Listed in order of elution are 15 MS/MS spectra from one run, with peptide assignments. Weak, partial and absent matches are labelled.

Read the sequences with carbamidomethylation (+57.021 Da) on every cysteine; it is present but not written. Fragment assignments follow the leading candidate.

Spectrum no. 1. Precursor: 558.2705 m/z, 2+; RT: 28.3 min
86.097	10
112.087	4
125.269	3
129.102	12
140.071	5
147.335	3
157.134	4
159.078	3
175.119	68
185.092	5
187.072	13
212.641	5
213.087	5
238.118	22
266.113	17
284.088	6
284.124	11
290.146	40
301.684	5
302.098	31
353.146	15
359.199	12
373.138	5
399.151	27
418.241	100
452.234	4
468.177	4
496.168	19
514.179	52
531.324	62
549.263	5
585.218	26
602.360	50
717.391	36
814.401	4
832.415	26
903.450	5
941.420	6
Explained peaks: 175.12 y1 | 290.15 y2 | 418.24 y3 | 531.32 y4 | 602.36 y5 | 301.68 y5(2+) | 717.39 y6 | 359.20 y6(2+) | 832.42 y7 | 903.45 y8 | 452.23 y8(2+) | 213.09 b2 | 284.12 b3 | 399.15 b4 | 514.18 b5 | 585.22 b6 | 941.42 b9 | 814.40 y7-H2O | 266.11 b3-H2O | 496.17 b5-H2O | 185.09 a2 | 549.26 parent-H2O(2+) | 159.08 AD-CO internal | 187.07 AD internal | 302.10 ADD internal | 373.14 ADDA internal | 86.10 Imm-L/I | 112.09 Imm-R-NH3
Peptide matches:
  [Gln->pyro-Glu]-QTADDAIKDR (confidence 99%)
Elemental formula: C45H74N14O19
Precursor mass error: +0.9 ppm
Share of listed intensity explained: 89%
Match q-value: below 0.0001
Protein: Polyribonucleotide nucleotidyltransferase (pnp, A0AAJ5SH08)
Order not shown by the fragments: Q1-T2

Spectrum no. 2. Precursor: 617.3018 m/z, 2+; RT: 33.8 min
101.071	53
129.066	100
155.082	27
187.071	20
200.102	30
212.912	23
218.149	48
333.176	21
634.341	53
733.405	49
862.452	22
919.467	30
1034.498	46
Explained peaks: 218.15 y2 | 333.18 y3 | 634.34 y6 | 733.41 y7 | 862.45 y8 | 919.47 y9 | 1034.50 y10 | 129.07 b2 | 200.10 b3 | 101.07 a2 | 187.07 AD internal
Peptide matches:
  GAADGEVTSIDAK (confidence 99%)
Elemental formula: C50H84N14O22
Precursor mass error: +0.5 ppm
Share of listed intensity explained: 91%
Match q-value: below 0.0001
Order not shown by the fragments: G1-A2, T8-I10, A12-K13

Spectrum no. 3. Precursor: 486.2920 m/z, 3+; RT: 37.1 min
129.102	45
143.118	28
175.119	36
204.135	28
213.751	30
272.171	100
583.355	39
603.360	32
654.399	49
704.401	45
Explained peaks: 175.12 y1 | 603.36 y5 | 704.40 y6 | 583.36 b5 | 654.40 b6
Peptide matches:
  RALELAVTTAQKR (confidence 90%)
Elemental formula: C62H113N21O19
Precursor mass error: +1.4 ppm
Share of listed intensity explained: 46%
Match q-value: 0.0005
Order not shown by the fragments: R1-L5, T9-K12

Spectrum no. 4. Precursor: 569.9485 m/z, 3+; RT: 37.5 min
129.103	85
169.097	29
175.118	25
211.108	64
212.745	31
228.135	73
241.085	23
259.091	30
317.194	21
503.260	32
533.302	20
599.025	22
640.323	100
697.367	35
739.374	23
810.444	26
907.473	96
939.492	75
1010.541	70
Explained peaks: 175.12 y1 | 317.19 y3 | 503.26 y5 | 640.32 y6 | 739.37 y7 | 907.47 y9 | 228.14 b2 | 211.11 b2-NH3 | 169.10 PA internal | 259.09 EE internal
Peptide matches:
  VQEELSDPAVHADAAR (confidence 90%)
Elemental formula: C71H114N22O27
Precursor mass error: +0.8 ppm
Share of listed intensity explained: 56%
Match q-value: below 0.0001
Order not shown by the fragments: V1-Q2, E3-D7, P8-A9, A12-D13

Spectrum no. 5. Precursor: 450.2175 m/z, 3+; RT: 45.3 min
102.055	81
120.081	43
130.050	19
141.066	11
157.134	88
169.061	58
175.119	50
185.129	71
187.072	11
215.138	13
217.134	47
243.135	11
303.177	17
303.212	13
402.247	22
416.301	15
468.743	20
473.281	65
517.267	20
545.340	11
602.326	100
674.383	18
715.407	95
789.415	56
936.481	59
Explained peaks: 175.12 y1 | 303.21 y2 | 416.30 y3 | 545.34 y4 | 674.38 y5 | 789.42 y6 | 936.48 y7 | 468.74 y7(2+) | 517.27 y8(2+) | 187.07 b2 | 169.06 b2-H2O | 102.06 a1 | 215.14 EL-CO internal | 243.14 EL internal | 120.08 Imm-F
Peptide matches:
  EGEPFDEELKR (confidence 99%)
Elemental formula: C58H89N15O22
Precursor mass error: +0.0 ppm
Share of listed intensity explained: 47%
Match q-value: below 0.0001
Protein: ABC transporter substrate-binding protein (F6W70_13110, A0AAD3X151)
Order not shown by the fragments: E1-G2
Another precursor seems to contribute: ALIEAVGAR (2+), giving 185.13 b2 | 303.18 y3 | 402.25 y4 | 473.28 y5 | 602.33 y6 | 715.41 y7

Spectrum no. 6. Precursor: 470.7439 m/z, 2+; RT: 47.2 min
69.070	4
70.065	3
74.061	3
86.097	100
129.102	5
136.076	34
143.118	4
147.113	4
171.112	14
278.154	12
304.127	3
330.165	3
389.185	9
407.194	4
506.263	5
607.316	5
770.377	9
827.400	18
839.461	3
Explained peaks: 147.11 y1 | 278.15 y2 | 407.19 y3 | 506.26 y4 | 607.32 y5 | 770.38 y6 | 827.40 y7 | 171.11 b2 | 129.10 y1-H2O | 389.19 y3-H2O | 143.12 a2 | 330.17 TVE internal | 74.06 Imm-T | 86.10 Imm-L/I | 136.08 Imm-Y
Peptide matches:
  IGYTVEMK (confidence 99%)
Elemental formula: C42H69N9O13S
Precursor mass error: -0.3 ppm
Share of listed intensity explained: 94%
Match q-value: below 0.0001
Order not shown by the fragments: none

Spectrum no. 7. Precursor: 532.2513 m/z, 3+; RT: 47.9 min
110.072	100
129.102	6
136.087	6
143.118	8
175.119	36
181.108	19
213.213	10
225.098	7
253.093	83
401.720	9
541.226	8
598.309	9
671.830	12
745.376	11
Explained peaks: 175.12 y1 | 401.72 y6(2+) | 671.83 y11(2+) | 253.09 b2 | 225.10 a2 | 541.23 PNDVD internal | 110.07 Imm-H
Peptide matches:
  HDPNDVDWLGRDR (confidence 90%)
Elemental formula: C67H99N23O23
Precursor mass error: +2.3 ppm
Share of listed intensity explained: 79%
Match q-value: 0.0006
Order not shown by the fragments: H1-D2, P3-D7, W8-D12

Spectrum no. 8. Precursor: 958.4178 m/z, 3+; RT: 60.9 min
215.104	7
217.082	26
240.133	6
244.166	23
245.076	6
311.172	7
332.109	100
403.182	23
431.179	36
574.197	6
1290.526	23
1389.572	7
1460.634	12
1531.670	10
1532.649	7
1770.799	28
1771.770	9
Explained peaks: 244.17 y2 | 1290.53 y11 | 1460.63 y13 | 1531.67 y14 | 1770.80 y17 | 217.08 b2 | 332.11 b3 | 431.18 b4 | 403.18 a4 | 215.10 DV internal | 240.13 APA internal | 245.08 ED internal | 311.17 APAA internal
Peptide matches:
  SEDVVEEDEAPAAAAVEDDEDEDAKPK (confidence 90%)
Elemental formula: C117H181N29O55
Precursor mass error: +2.0 ppm
Share of listed intensity explained: 91%
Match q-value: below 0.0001
Protein: RNA polymerase sigma factor (NMQ05_08380, A0ACD4BAZ8)
Order not shown by the fragments: S1-E2, V5-A10, P11-A13, A15-V16, E17-K25, P26-K27

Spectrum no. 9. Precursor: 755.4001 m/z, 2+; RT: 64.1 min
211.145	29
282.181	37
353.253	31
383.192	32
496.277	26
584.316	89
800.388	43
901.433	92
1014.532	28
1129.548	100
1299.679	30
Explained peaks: 584.32 y6 | 800.39 y8 | 901.43 y9 | 1014.53 y10 | 1129.55 y11 | 211.15 b2 | 282.18 b3 | 496.28 b5 | 383.19 PAVD internal
Peptide matches:
  LPAVDLTSEPAPGSR (confidence 99%)
Elemental formula: C65H108N18O23
Precursor mass error: +1.4 ppm
Share of listed intensity explained: 89%
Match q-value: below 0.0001
Order not shown by the fragments: L1-P2, S8-E9, P10-R15

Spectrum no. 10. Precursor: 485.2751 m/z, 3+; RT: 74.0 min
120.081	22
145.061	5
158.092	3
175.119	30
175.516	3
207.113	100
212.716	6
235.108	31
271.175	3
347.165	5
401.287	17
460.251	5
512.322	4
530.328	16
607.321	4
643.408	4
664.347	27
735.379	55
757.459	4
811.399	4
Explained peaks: 175.12 y1 | 401.29 y3 | 530.33 y4 | 643.41 y5 | 757.46 y6 | 811.40 b8 | 158.09 y1-NH3 | 271.18 y2-NH3 | 512.32 y4-H2O | 145.06 a2
Peptide matches:
  DGTLRGPNIELLR (confidence 45%)
  DGTLRGPNLELLR (confidence 45%)
Mass alone cannot separate the I and L versions.

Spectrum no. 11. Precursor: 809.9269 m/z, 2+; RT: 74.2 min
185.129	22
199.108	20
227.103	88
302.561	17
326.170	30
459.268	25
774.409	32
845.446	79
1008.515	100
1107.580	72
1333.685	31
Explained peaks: 459.27 y5 | 1008.52 y10 | 1107.58 y11 | 1333.69 y13 | 185.13 b2 | 774.41 b7 | 845.45 b8 | 199.11 TP internal | 227.10 PE internal | 326.17 PEV internal
Peptide matches:
  LATPEVYATVDAAAAR (confidence 90%)
Elemental formula: C71H115N19O24
Precursor mass error: +1.9 ppm
Share of listed intensity explained: 97%
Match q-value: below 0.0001
Order not shown by the fragments: L1-A2, P4-E5, T9-D11, A12-R16

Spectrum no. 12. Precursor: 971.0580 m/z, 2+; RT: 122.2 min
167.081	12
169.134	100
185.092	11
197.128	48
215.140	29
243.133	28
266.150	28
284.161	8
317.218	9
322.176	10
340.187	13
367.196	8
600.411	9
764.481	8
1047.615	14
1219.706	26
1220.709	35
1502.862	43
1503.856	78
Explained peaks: 317.22 y3 | 600.41 y6 | 1047.62 y10 | 1219.71 y12 | 1502.86 y15 | 243.13 b2 | 340.19 b3 | 322.18 b3-H2O | 215.14 a2 | 266.15 VPS-H2O internal | 284.16 VPS internal | 1220.71 y12 13C | 1503.86 y15 13C
Peptide matches:
  EIPVPSVTAGNIYAVIGLK (confidence 90%)
Elemental formula: C90H149N21O26
Precursor mass error: +1.6 ppm
Share of listed intensity explained: 64%
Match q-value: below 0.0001
Protein: Elongation factor G (fusA, A0A4Y4B0X9)
Order not shown by the fragments: E1-I2, P5-V7, T8-A9, G10-Y13, A14-I16, G17-K19

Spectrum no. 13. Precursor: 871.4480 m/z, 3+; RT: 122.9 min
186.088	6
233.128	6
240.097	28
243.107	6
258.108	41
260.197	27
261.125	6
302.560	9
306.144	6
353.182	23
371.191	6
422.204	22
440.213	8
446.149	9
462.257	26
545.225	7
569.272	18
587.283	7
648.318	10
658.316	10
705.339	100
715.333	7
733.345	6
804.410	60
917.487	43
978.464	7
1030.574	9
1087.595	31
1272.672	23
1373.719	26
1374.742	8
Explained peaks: 260.20 y2 | 462.26 y4 | 648.32 y6 | 705.34 y7 | 804.41 y8 | 917.49 y9 | 1030.57 y10 | 1087.60 y11 | 1272.67 y13 | 1373.72 y14 | 258.11 b2 | 371.19 b3 | 733.35 b7 | 240.10 b2-H2O | 353.18 b3-H2O | 440.21 b4-H2O | 587.28 b5-H2O | 658.32 b6-H2O | 715.33 b7-H2O | 186.09 GQ internal | 243.11 GQG internal | 306.14 SFA internal
Peptide matches:
  EQISFAGPYFVTGQGLLVGADSDIK (confidence 99%)
Elemental formula: C119H182N28O38
Precursor mass error: +2.0 ppm
Share of listed intensity explained: 85%
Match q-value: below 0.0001
Order not shown by the fragments: E1-Q2, S4-G7, P8-V11, G13-Q14, A20-D21, S22-D23, I24-K25

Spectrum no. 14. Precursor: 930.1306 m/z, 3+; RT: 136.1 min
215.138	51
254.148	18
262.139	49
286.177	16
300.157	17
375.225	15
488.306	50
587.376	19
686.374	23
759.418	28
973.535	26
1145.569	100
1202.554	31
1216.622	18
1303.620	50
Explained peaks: 262.14 y2 | 375.23 y3 | 488.31 y4 | 587.38 y5 | 759.42 y7 | 973.54 y9 | 1145.57 y11 | 1216.62 y12 | 1303.62 y13 | 215.14 b2 | 286.18 b3 | 686.37 b7 | 1202.55 b12
Peptide matches:
  TLASDVVNESGEVLASAGDDVGDVLIDK (confidence 90%)
Elemental formula: C117H194N30O48
Precursor mass error: +1.4 ppm
Share of listed intensity explained: 93%
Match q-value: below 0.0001
Protein: DNA-directed RNA polymerase subunit beta' (rpoC, A0AAJ5VCT3)
Order not shown by the fragments: T1-L2, S4-V7, N8-E12, V13-A15, G18-D19, D20-V21, G22-D23, D27-K28

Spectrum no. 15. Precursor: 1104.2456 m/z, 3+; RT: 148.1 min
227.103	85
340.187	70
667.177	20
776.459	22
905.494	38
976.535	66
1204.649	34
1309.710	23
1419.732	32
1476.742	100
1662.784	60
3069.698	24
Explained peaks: 776.46 y7 | 905.49 y8 | 976.54 y9 | 1204.65 y11 | 1419.73 y14 | 1476.74 y15 | 1309.71 b14 | 227.10 PE internal | 340.19 ELP internal
Peptide matches:
  AASGQVINALAAELPELWGGSADLAESNLTTIK (confidence 60%)
  something else (confidence 40%)

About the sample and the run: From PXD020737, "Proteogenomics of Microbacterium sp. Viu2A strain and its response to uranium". Sample origin: Microbacterium sp. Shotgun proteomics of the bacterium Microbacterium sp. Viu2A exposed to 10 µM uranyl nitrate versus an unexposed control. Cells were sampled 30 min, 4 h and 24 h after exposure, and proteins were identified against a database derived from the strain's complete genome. Peptides were produced with trypsin as the protease. MS/MS acquired on Q Exactive HF.